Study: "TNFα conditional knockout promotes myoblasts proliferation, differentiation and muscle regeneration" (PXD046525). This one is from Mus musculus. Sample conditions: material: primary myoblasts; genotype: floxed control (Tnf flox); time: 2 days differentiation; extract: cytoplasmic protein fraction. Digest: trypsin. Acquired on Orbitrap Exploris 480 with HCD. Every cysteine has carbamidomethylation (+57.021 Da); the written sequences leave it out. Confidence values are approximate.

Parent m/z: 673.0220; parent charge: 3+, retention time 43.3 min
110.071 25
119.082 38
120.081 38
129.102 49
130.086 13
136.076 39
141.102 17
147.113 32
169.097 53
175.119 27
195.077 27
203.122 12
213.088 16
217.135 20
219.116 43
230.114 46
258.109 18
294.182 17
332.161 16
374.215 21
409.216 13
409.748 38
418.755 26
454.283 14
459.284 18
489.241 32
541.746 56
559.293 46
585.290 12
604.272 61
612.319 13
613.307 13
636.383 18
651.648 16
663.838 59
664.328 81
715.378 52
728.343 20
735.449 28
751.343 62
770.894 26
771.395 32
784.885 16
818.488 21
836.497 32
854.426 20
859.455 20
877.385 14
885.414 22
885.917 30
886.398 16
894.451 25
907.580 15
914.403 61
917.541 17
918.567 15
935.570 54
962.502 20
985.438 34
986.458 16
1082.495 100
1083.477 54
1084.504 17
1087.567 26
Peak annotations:
175.119: y(1)
374.215: y(3)
489.241: y(4)
604.272: y(5)
751.343: y(6)
914.403: y(7)
985.438: y(8)
1082.495: y(9)
541.746: y(9)(2+)
636.383: b(6)
735.449: b(7)
836.497: b(8)
418.755: b(8)(2+)
935.570: b(9)
818.488: b(8)-H2O
409.748: b(8)-H2O(2+)
459.284: b(9)-H2O(2+)
141.102: int(PA-CO)
169.097: int(PA)
332.161: int(PAY)
409.216: int(VTHA)
110.071: immonium H
120.081: immonium F
136.076: immonium Y
Ranked matches:
#1 KVTHAVVTVPAYFN(+0.98)DAQR | high, 99%
Elemental formula: C91H141N25O27
Calculated monoisotopic mass: 2016.0429 Da
Explained intensity: 46%
Backbone bonds with an ion: 11 of 17
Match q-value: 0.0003
Protein match: Endoplasmic reticulum chaperone BiP (Hspa5, P20029)
Residues: 165-182
Order not fixed by the main ion series: K1-V6, A16-Q17